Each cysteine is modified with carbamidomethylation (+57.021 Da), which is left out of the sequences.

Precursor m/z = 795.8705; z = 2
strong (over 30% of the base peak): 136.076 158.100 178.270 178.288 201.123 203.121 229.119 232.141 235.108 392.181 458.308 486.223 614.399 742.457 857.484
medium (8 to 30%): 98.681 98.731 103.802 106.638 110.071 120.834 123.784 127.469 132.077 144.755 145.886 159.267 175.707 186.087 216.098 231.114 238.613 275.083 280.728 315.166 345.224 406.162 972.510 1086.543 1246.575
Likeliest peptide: MVNCNDDQGVLLGR
ID confidence: near certain, 99%
Runners-up: none
Calculated monoisotopic mass: 1589.7290 Da; Precursor mass error: -1.6 ppm; Intensity explained: 39%; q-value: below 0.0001; Source protein: Protein-glutamine gamma-glutamyltransferase 2 (TGM2, P21980); Measured neutral mass: 1589.726 Da; Specificity: one end was not made by the enzyme; Stretches of unproven order: M1-V2, G9-V10, G13-R14
Labelled peaks: 232.14 [y2]; 345.22 [y3]; 458.31 [y4]; 614.40 [y6]; 742.46 [y7]; 857.48 [y8]; 972.51 [y9]; 1086.54 [y10]; 1246.58 [y11]; 231.11 [b2]; 203.12 [a2]

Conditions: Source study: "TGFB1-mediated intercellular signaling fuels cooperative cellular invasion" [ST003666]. Organism: Homo sapiens. Conditions of this sample: material: conditioned medium; strain: leader subpopulation. The enzyme used for digestion was trypsin. MS/MS on Thermo Orbitrap Fusion Lumos Tribrid, fragmentation by HCD.